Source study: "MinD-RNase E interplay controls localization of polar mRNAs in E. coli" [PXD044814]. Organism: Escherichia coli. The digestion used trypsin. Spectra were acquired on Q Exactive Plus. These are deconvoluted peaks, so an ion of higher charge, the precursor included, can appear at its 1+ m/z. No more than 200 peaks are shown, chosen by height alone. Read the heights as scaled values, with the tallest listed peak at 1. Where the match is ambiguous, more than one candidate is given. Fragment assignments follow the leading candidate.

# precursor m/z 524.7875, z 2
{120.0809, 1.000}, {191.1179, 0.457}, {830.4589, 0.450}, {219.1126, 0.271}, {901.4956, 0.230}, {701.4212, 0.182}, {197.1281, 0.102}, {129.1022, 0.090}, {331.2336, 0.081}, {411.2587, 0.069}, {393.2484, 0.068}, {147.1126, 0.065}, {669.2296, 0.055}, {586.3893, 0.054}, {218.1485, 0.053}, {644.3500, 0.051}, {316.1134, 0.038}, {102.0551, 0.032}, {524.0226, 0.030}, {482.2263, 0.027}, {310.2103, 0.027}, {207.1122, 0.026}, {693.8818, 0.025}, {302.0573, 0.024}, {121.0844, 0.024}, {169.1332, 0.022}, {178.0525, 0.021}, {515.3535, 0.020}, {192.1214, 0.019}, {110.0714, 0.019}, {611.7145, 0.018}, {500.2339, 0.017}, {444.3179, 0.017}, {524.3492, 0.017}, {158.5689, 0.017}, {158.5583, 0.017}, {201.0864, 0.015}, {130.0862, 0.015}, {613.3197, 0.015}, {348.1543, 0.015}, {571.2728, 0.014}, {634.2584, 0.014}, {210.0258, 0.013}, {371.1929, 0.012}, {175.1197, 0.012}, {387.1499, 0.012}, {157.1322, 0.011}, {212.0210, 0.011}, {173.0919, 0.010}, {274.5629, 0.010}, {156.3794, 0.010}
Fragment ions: 147.11: y1 +K, 218.15: y2 +A, 331.23: y3 +L, 444.32: y4 +L, 515.35: y5 +A, 586.39: y6 +A, 701.42: y7 +D, 830.46: y8 +E, 901.50: y9 +A, 219.11: b2 +FA, 348.15: b3 +E, 129.10: y1-H2O, 130.09: y1-NH3, 191.12: a2, 173.09: int(AE-CO), 201.09: int(AE), 316.11: int(AED), 371.19: int(DAAL), 387.15: int(AEDA), 102.06: E immonium, 120.08: F immonium, 121.08: F immonium isotope, 192.12: a2 isotope
First choice: FAEDAALLAK
P(correct): 0.99
Mass error: +0.4 ppm
Explained intensity: 81%
Backbone bonds with an ion: 9 of 9
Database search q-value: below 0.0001
Protein match: Protein YhgF (yhgF, P46837)
Position in protein: 170-179
Taxon: Escherichia coli
Observed mass: 1047.560 Da
Order not fixed by the main ion series: none